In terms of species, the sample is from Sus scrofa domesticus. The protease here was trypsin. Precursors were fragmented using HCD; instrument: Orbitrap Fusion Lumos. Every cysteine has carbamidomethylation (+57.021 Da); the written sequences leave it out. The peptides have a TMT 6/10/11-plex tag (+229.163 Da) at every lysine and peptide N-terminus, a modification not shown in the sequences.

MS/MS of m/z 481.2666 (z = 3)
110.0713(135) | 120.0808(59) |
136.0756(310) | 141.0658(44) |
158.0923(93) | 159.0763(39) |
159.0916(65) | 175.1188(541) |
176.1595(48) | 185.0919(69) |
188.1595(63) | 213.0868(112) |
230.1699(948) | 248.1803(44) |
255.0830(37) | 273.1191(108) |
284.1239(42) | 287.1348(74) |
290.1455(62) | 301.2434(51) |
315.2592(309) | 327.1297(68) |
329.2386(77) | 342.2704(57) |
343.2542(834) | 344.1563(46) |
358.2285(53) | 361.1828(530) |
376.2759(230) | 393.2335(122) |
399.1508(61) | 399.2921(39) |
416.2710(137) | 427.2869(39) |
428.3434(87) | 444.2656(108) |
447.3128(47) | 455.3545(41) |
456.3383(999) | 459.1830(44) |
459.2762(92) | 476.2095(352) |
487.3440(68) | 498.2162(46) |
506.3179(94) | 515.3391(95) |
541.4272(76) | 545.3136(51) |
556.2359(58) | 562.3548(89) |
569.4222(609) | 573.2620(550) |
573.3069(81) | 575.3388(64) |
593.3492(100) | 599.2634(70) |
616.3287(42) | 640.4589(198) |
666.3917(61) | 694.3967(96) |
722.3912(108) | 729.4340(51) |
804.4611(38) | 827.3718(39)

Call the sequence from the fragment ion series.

The precursor sits at m/z 481.2666 with charge 3+, so the neutral mass is 1440.778 Da.

Reading from the C-terminal end, the y series starts at water plus a proton (19.018):
y1 175.1188: +156.1010 = R
y2 290.1455: +115.0267 = D
y3 361.1828: +71.0373 = A
y4 476.2095: +115.0267 = D
y5 573.2620: +97.0525 = P
Gap from the last y ion to MH+: 868.52 = unidentified residues

The b-ion series, read from the N-terminus, with a start of 1.007 (one proton):
b1 343.2542: +342.2469 = L/I with the terminal +229.16
b2 456.3383: +113.0841 = L/I
b3 569.4222: +113.0839 = L/I
b4 640.4589: +71.0367 = A

b 640.4589 plus y 573.2620 differs from the neutral mass plus two protons by 229.07 = a gap, perhaps D + N

So far the sequence reads LLLA[229.07]PDADR, with masses in place of the unread parts. I and L are not distinguished.

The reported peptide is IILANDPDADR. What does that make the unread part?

229.07: ND, 229.070 by calculation
Its calculated mass is 1440.778 Da, and the precursor gives 1440.778.

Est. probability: 99%
Peaks accounted for: 158.0923 = y(1)-NH3; 175.1188 = y(1); 185.0919 = DP-CO internal; 213.0868 = DP internal; 230.1699 = cleaved tag; 273.1191 = y(2)-NH3; 284.1239 = PDA internal; 287.1348 = y(5) 2+; 290.1455 = y(2); 315.2592 = a(1); 327.1297 = NDP internal; 343.2542 = b(1); 344.1563 = y(3)-NH3; 361.1828 = y(3); 399.1508 = DPDA internal; 428.3434 = a(2); 456.3383 = b(2); 459.1830 = y(4)-NH3; 476.2095 = y(4); 541.4272 = a(3); 556.2359 = y(5)-NH3; 569.4222 = b(3); 573.2620 = y(5); 640.4589 = b(4)